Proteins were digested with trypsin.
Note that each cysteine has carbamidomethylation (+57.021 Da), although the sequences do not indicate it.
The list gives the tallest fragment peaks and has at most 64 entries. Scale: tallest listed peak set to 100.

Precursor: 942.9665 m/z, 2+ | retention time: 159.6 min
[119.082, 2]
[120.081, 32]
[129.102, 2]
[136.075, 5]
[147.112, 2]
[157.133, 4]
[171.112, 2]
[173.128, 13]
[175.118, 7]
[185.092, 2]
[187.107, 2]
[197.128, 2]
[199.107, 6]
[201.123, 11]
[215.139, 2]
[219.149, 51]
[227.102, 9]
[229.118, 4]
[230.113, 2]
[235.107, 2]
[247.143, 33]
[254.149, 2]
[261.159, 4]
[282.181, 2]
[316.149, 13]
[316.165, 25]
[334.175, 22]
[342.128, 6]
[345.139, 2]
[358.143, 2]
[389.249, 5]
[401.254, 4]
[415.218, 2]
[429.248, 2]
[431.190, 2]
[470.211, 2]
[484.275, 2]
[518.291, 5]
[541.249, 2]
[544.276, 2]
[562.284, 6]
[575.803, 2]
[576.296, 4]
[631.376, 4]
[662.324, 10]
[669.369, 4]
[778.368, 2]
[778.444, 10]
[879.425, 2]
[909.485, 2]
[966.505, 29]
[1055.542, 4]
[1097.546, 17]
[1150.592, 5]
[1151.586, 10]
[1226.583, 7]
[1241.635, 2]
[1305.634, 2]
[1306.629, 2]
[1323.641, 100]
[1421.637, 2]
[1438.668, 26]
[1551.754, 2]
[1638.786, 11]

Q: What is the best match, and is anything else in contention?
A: FVSIDPEMGMFLELTR
Probability correct: 99%

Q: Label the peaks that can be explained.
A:
120.08,F immonium
173.13,internal-SI-CO
175.12,y1
187.11,internal-VS
197.13,internal-LT-H2O
199.11,internal-PE-CO
201.12,internal-SI
215.14,internal-LT
219.15,a2
227.10,internal-PE
229.12,internal-ID
247.14,b2
261.16,internal-FL
316.15,internal-SID
316.17,b3-H2O
334.18,b3
342.13,internal-DPE
358.14,internal-PEM
389.25,y3
415.22,internal-VSID
429.25,b4-H2O
518.29,y4
544.28,b5-H2O
562.28,b5
631.38,y5
662.32,y11^2
778.44,y6
909.49,y7
966.51,y8
1097.55,y9
1226.58,y10
1305.63,y11-H2O
1306.63,y11-H2O M+1
1323.64,y11
1421.64,y12-NH3
1438.67,y12
1551.75,y13
1638.79,y14

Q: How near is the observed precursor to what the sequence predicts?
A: Error +1.2 ppm vs. calculated m/z 942.9653.

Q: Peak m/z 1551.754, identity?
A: m/z 1551.754 corresponds to y13, i.e. the last 13 residues (IDPEMGMFLELTR), charge 1+.

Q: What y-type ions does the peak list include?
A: y1, y3, y4, y5, y6, y7, y8, y9, y10, y11, y12, y13 and y14.